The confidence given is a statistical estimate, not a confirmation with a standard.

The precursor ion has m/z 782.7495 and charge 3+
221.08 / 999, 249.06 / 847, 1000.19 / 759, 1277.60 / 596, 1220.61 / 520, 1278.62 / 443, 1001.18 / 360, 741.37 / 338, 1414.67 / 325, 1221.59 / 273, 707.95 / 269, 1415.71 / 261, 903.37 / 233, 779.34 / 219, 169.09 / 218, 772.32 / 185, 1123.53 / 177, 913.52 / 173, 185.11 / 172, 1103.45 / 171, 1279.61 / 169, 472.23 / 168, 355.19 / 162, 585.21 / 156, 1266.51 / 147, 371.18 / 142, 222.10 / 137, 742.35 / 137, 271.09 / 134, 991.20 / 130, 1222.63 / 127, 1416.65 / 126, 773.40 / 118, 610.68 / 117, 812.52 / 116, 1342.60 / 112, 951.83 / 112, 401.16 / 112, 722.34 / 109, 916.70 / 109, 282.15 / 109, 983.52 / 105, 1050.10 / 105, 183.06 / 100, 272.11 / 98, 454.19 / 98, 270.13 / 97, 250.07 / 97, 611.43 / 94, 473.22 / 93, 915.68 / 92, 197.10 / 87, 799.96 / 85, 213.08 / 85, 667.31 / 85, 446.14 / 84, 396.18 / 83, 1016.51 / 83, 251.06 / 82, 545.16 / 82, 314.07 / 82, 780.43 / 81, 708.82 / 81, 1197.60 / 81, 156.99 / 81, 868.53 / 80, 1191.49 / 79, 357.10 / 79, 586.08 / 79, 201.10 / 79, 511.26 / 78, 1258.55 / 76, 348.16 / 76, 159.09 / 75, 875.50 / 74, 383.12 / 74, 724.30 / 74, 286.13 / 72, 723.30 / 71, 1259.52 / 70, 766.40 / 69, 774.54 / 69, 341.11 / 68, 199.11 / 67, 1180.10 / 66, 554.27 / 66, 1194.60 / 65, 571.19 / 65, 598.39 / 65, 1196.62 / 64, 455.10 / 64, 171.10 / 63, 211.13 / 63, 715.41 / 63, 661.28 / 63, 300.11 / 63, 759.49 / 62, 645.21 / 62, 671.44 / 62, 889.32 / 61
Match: TFVPAMTAIHGPPITAPVVC(cam)TR(+10), 0.99
PTMs: carbamidomethylation on C20 and a heavy SILAC label on R22
Formula: C99[13C]6H170N24[15N]4O28S2
Mass error: +0.1 ppm
Intensity explained: 47%
Bond coverage: 14 of 21
Source protein: Mediator of RNA polymerase II transcription subunit 15 (MED15, Q96RN5)
Position in protein: 641-662
Protein's organism: Homo sapiens
Order not fixed by the main ion series: T1-F2, P4-T7, A8-I9, P13-I14, P17-V18
Marked peaks: y1 (185.11), a2 (221.08), b2 (249.06), y2 (286.13), b3 (348.16), y6^2 (371.18), y3 (446.14), y13^3 (472.23), y4 (545.16), y19^3 (667.31), y13^2 (707.95), y6-17 (724.30), y6 (741.37), y6+i (742.35), y15^2 (799.96), y7 (812.52), y8 (913.52), y19^2 (1000.19), y10 (1123.53), y11 (1220.61), y11+i (1221.59), y12 (1277.60), y12+i (1278.62), y13 (1414.67)

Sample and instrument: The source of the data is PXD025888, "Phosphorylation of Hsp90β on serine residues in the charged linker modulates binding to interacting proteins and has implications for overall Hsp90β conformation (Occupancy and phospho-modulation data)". The sample analysed here came from Homo sapiens. Instrument: Orbitrap Fusion. The fragment scans are low resolution (about ±0.5 m/z).